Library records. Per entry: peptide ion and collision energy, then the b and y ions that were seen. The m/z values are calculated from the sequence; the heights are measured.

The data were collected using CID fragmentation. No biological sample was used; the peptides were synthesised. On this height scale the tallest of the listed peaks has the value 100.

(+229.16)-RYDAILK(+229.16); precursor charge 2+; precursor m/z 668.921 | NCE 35
<peaks>
368.203|2 [b4++]
376.276|49 [y1]
386.271|32 [b1]
424.745|2 [b5++]
481.287|2 [b6++]
489.360|38 [y2]
549.335|8 [b2]
602.444|13 [y3]
664.362|54 [b3]
673.481|100 [y4]
735.399|9 [b4]
788.508|12 [y5]
848.483|12 [b5]
951.571|36 [y6]
961.567|28 [b6]
</peaks>

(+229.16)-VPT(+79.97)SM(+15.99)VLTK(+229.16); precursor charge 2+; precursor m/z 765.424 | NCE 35
<peaks>
329.239|100 [b1]
376.276|18 [y1]
477.323|20 [y2]
552.782|24 [y7++]
590.407|21 [y3]
601.309|11 [y8++]
607.305|12 [b3]
689.476|18 [y4]
694.337|13 [b4]
836.511|15 [y5]
841.373|8 [b5]
923.543|91 [y6]
940.441|10 [b6]
1053.525|5 [b7]
1104.557|30 [y7]
1154.573|1 [b8]
1201.610|62 [y8]
</peaks>

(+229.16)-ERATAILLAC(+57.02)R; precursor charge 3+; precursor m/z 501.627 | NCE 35
<peaks>
175.119|13 [y1]
203.597|3 [y3++]
258.161|24 [b2++]
260.139|2 [y4++]
293.679|5 [b3++]
316.681|2 [y5++]
335.150|17 [y2]
344.203|10 [b4++]
359.213|9 [b1]
373.223|1 [y6++]
379.722|27 [b5++]
406.187|52 [y3]
408.742|2 [y7++]
436.264|56 [b6++]
459.266|1 [y8++]
492.806|65 [b7++]
519.271|74 [y4]
549.348|70 [b8++]
572.835|13 [y10++]
584.866|100 [b9++]
632.355|65 [y5]
664.882|21 [b10++]
687.399|7 [b4]
745.439|17 [y6]
758.436|6 [b5]
816.476|9 [y7]
871.520|9 [b6]
917.524|6 [y8]
984.604|8 [b7]
988.561|5 [y9]
1097.688|2 [b8]
1168.725|3 [b9]
</peaks>

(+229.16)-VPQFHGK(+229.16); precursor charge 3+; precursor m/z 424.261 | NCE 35
<peaks>
285.682|63 [y3++]
329.239|15 [b1]
359.216|11 [y4++]
376.276|12 [y1]
419.742|3 [b5++]
433.297|100 [y2]
448.253|7 [b6++]
471.772|11 [y6++]
554.350|34 [b3]
570.356|24 [y3]
701.418|51 [b4]
717.424|4 [y4]
</peaks>

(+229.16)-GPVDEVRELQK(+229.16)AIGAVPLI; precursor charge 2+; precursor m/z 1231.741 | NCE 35
<peaks>
598.340|6 [b4]
727.382|2 [b5]
855.501|8 [b11++]
868.553|2 [y14++]
891.020|14 [b12++]
933.075|4 [y15++]
947.562|24 [b13++]
976.073|12 [b14++]
982.552|2 [b7]
990.588|2 [y16++]
1011.591|76 [b15++]
1040.122|2 [y17++]
1061.125|100 [b16++]
1109.652|3 [b17++]
1110.745|4 [y9]
1111.594|4 [b8]
1166.194|10 [b18++]
1352.737|1 [b10]
1736.100|1 [y14]
1865.142|2 [y15]
</peaks>

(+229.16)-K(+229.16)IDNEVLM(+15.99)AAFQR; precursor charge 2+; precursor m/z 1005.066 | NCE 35
<peaks>
587.428|17 [b1]
815.539|100 [b3]
1058.625|17 [b5]
1194.594|50 [y10]
</peaks>

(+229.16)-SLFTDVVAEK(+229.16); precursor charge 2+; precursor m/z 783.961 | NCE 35
<peaks>
317.202|2 [b1]
376.276|71 [y1]
430.286|17 [b2]
445.263|1 [y6++]
505.318|3 [y2]
569.321|3 [y8++]
576.355|100 [y3]
577.355|37 [b3]
625.863|3 [y9++]
675.424|2 [y4]
678.402|3 [b4]
889.519|1 [y6]
990.567|2 [y7]
991.566|74 [b7]
1062.603|5 [b8]
1137.635|30 [y8]
1191.646|16 [b9]
1250.719|1 [y9]
</peaks>

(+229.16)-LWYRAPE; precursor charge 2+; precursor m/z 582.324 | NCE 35
<peaks>
245.113|26 [y2]
316.150|7 [y3]
343.254|19 [b1]
411.201|9 [y6++]
424.753|100 [b4++]
460.271|32 [b5++]
472.251|8 [y4]
508.798|22 [b6++]
529.334|19 [b2]
635.315|14 [y5]
692.397|16 [b3]
821.394|42 [y6]
848.498|6 [b4]
919.535|3 [b5]
</peaks>

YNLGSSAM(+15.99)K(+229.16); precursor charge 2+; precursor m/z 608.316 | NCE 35
<peaks>
278.114|40 [b2]
341.194|1 [y4++]
376.276|38 [y1]
384.710|4 [y5++]
391.198|15 [b3]
413.221|3 [y6++]
448.219|9 [b4]
469.763|100 [y7++]
523.311|60 [y2]
526.784|7 [y8++]
535.251|10 [b5]
622.283|4 [b6]
681.380|50 [y4]
693.320|7 [b7]
768.412|35 [y5]
825.434|85 [y6]
840.356|6 [b8]
938.518|19 [y7]
</peaks>

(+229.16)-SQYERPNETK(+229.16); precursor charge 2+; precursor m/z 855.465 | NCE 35
<peaks>
317.202|8 [b1]
376.276|20 [y1]
445.261|16 [b2]
477.323|36 [y2]
487.285|40 [y6++]
551.806|2 [y7++]
552.785|6 [b7++]
606.366|13 [y3]
608.324|15 [b3]
617.307|17 [b8++]
633.338|9 [y8++]
697.367|18 [y9++]
720.409|12 [y4]
737.367|89 [b4]
817.462|100 [y5]
893.468|38 [b5]
973.563|47 [y6]
990.521|1 [b6]
1102.605|3 [y7]
1104.564|11 [b7]
1233.606|22 [b8]
1265.669|8 [y8]
1334.654|10 [b9]
1393.727|6 [y9]
</peaks>

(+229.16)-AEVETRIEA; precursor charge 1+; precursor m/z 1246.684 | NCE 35
<peaks>
430.250|12 [b2]
488.283|3 [y4]
529.318|9 [b3]
589.330|53 [y5]
658.361|21 [b4]
718.373|2 [y6]
759.409|10 [b5]
817.441|54 [y7]
915.510|35 [b6]
946.484|3 [y8]
1028.594|12 [b7]
1157.636|100 [b8]
</peaks>

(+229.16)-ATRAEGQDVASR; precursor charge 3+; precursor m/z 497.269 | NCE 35
<peaks>
175.119|6 [y1]
262.151|2 [y2]
279.682|5 [b3++]
301.207|3 [b1]
315.200|2 [b4++]
333.188|6 [y3]
379.722|19 [b5++]
402.255|3 [b2]
408.232|3 [b6++]
431.207|1 [y8++]
432.257|38 [y4]
466.725|3 [y9++]
472.262|7 [b7++]
529.775|100 [b8++]
547.283|12 [y5]
558.356|2 [b3]
579.309|17 [b9++]
595.300|4 [y11++]
614.828|17 [b10++]
658.344|18 [b11++]
675.342|3 [y6]
732.363|11 [y7]
861.406|1 [y8]
932.443|2 [y9]
</peaks>

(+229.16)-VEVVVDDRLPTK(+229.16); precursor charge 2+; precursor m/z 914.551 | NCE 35
<peaks>
329.239|8 [b1]
376.276|12 [y1]
458.281|25 [b2]
477.323|1 [y2]
479.798|8 [y6++]
557.350|26 [b3]
571.324|4 [b8++]
574.376|22 [y3]
586.845|2 [y8++]
627.866|2 [b9++]
636.380|2 [y9++]
656.418|23 [b4]
676.393|2 [b10++]
685.914|15 [y10++]
687.460|12 [y4]
726.917|2 [b11++]
750.435|5 [y11++]
755.486|15 [b5]
843.561|74 [y5]
870.513|99 [b6]
958.588|100 [y6]
985.540|59 [b7]
1073.615|15 [y7]
1141.641|11 [b8]
1172.684|18 [y8]
1254.725|16 [b9]
1271.752|20 [y9]
1370.820|13 [y10]
1452.826|3 [b11]
1499.863|16 [y11]
</peaks>

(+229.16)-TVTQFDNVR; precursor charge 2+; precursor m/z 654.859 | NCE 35
<peaks>
274.187|4 [y2]
325.666|1 [y5++]
331.218|15 [b1]
388.230|85 [y3]
389.696|20 [y6++]
430.286|15 [b2]
503.257|8 [y4]
531.334|14 [b3]
650.326|5 [y5]
659.393|11 [b4]
778.384|8 [y6]
806.461|12 [b5]
879.432|21 [y7]
921.488|100 [b6]
978.500|19 [y8]
1035.531|18 [b7]
1134.599|13 [b8]
</peaks>